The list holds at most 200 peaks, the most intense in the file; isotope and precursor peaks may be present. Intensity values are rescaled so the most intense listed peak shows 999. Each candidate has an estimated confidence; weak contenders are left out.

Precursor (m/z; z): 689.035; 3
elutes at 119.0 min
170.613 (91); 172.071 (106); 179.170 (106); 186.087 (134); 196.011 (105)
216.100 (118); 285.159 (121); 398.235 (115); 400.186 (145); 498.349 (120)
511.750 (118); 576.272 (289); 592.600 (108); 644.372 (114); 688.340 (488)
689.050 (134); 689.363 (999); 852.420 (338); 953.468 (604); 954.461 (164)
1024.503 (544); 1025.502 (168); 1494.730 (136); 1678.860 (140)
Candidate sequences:
1. TNTTILLGNIATYLNEGTR [90%]
Mods: none
Share of listed intensity explained: 42%
Cleavages seen: 5 of 18
Observed mass: 2064.083 Da
Order taken from the database: T1-N2, T3-I10, Y13-L14, N15-R19
Fragment matches:
- 576.272: y5
- 852.420: y7
- 953.468: y8
- 1024.503: y9
- 216.100: b2
- 400.186: b4-H2O
- 172.071: internal-GN
- 1025.502: y9 M+1

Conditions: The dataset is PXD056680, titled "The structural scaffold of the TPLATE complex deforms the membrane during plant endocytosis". The biological material was derived from Arabidopsis thaliana. Proteolysis was carried out with trypsin.